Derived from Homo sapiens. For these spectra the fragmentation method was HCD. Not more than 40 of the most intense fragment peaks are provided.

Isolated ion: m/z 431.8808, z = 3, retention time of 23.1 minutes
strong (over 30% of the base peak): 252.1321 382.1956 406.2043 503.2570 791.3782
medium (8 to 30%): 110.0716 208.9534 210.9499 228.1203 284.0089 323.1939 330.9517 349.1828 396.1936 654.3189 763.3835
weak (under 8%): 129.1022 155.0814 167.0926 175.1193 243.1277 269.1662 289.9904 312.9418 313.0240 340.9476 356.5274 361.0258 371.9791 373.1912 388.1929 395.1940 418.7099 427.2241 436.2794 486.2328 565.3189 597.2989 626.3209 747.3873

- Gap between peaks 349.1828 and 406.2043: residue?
  Between the peaks lies a gap of 57.0215, matching glycine (G), for which the residue mass is 57.0215.

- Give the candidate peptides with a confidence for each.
  [Gln->pyro-Glu]-QDTIRGHPGSSR, 99%

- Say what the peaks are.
  175.1193 is y1 | 349.1828 is y3 | 406.2043 is y4 | 503.2570 is y5 | 252.1321 is y5++ | 427.2241 is y8++ | 356.5274 is y10+++ | 597.2989 is b5 | 654.3189 is b6 | 791.3782 is b7 | 396.1936 is b7++ | 388.1929 is y4-H2O | 486.2328 is y5-NH3 | 243.1277 is y5-H2O++ | 418.7099 is y8-NH3++ | 626.3209 is a6 | 763.3835 is a7 | 155.0814 is internal PG | 110.0716 is imm H